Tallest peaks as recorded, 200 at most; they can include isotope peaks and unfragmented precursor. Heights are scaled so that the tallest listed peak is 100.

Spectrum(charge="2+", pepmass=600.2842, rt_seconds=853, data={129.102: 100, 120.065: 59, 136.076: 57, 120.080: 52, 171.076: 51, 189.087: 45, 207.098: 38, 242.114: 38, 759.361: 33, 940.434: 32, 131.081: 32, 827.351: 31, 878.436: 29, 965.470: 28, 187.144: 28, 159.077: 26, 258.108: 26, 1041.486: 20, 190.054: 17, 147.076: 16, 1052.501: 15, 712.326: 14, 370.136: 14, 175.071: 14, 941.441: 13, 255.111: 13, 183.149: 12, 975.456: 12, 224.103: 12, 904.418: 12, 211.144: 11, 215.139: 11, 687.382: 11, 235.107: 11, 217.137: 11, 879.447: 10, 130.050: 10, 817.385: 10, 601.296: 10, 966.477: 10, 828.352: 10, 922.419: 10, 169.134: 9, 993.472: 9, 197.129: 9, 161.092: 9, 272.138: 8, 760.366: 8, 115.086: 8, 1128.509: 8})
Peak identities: 120.07 y1 | 207.10 y2 | 712.33 y6 | 827.35 y7 | 940.43 y8 | 1041.49 y9 | 1128.51 y10 | 159.08 b2 | 759.36 b7 | 993.47 b9 | 189.09 y2-18 | 922.42 y8-18 | 242.11 b3-18 | 975.46 b9-18 | 131.08 a2 | 965.47 a9 | 147.08 int SS-28 | 175.07 int SS | 187.14 int TL-28 | 197.13 int TL-18 | 215.14 int TL | 235.11 int FS | 120.08 imm F | 760.37 b7 iso1 | 828.35 y7 iso1 | 941.44 y8 iso1 | 966.48 a9 iso1
Interpretation: ASTLDRDFSST
Probability: 0.75
Not ruled out: ASTIDRDFSST (0.15)
The I/L forms fit the peaks equally well.
Neutral mass: 1198.554 Da

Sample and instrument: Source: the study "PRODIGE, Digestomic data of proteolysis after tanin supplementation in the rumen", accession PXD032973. The origin of the sample is Medicago x varia. The peptides were not produced by a protease digestion step.